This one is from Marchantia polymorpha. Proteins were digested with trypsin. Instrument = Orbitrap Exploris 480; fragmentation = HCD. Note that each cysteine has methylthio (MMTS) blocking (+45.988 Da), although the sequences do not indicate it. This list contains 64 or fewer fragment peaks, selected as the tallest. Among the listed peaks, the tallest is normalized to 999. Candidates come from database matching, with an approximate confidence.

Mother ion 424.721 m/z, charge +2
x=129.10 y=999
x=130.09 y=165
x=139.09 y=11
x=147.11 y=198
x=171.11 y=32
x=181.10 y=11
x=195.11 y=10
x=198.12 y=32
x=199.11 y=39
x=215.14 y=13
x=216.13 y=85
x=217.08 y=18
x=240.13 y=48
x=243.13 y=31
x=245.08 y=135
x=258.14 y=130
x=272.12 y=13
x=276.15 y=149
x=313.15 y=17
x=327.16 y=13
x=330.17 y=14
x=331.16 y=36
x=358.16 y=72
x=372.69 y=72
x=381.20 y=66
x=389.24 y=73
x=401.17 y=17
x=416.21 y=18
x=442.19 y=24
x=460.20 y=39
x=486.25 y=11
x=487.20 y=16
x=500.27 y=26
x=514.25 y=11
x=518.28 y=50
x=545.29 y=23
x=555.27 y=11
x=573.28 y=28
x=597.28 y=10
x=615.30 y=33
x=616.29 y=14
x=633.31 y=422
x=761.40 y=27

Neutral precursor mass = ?
In daltons, 847.427, from (m/z − 1.00728) × 2.

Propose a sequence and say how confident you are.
{"SKDEIEK": "99%"}

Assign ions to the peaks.
147.11: y1, 276.15: y2, 389.24: y3, 518.28: y4, 633.31: y5, 761.40: y6, 381.20: y6^2, 216.13: b2, 331.16: b3, 460.20: b4, 573.28: b5, 129.10: y1-H2O, 130.09: y1-NH3, 258.14: y2-H2O, 500.27: y4-H2O, 615.30: y5-H2O, 372.69: y6-NH3^2, 198.12: b2-H2O, 199.11: b2-NH3, 313.15: b3-H2O, 442.19: b4-H2O, 555.27: b5-H2O, 545.29: a5, 416.21: parent-NH3^2, 215.14: EI-CO internal, 217.08: DE-CO internal, 243.13: EI internal, 245.08: DE internal, 358.16: DEI internal, 486.25: KDEI internal, 487.20: DEIE internal

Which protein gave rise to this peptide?
Uncharacterized protein (AXG93_3506s1130, A0A176VKF2), residues 517 to 523; number of other genes with the same peptide: 1.